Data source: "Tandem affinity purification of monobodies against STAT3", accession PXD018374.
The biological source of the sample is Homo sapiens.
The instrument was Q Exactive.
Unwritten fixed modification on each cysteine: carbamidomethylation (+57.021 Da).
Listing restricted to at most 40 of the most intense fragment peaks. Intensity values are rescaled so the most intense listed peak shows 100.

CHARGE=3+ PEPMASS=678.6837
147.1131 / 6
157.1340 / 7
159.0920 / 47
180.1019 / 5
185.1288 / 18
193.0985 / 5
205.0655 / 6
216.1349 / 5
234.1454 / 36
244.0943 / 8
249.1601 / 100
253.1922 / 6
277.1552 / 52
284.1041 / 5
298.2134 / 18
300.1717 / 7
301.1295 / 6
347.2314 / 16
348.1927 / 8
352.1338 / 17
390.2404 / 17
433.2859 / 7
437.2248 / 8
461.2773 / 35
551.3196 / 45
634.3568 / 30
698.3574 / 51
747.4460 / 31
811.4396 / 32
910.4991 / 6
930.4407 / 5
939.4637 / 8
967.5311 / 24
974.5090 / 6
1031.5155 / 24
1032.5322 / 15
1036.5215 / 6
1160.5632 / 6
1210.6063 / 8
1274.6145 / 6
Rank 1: YILALWNEGYIM(+15.99)GFISK
Confidence: 0.99
PTMs: oxidation on M12; Chemical formula: C98H144N20O25S; Explained intensity: 94%; From protein: Signal transducer and activator of transcription 3 (STAT3, P40763); Location: 575-591; Taxon: Homo sapiens
Interpreted peaks: 147.11 -> y1, 234.15 -> y2, 347.23 -> y3, 551.32 -> y5, 698.36 -> y6, 811.44 -> y7, 974.51 -> y8, 1031.52 -> y9, 1160.56 -> y10, 1274.61 -> y11, 277.16 -> b2, 390.24 -> b3, 461.28 -> b4, 216.13 -> y2-H2O, 634.36 -> y6-CH4SO, 747.45 -> y7-CH4SO, 910.50 -> y8-CH4SO, 967.53 -> y9-CH4SO, 1210.61 -> y11-CH4SO, 249.16 -> a2, 433.29 -> a4, 157.13 -> int(LA-CO), 185.13 -> int(LA), 205.07 -> int(M(+15.99)G), 244.09 -> int(NE), 298.21 -> int(ILA), 300.17 -> int(LW), 301.13 -> int(WN), 348.19 -> int(FIS), 352.13 -> int(M(+15.99)GF), 159.09 -> imm(W), 1032.53 -> y9 isotope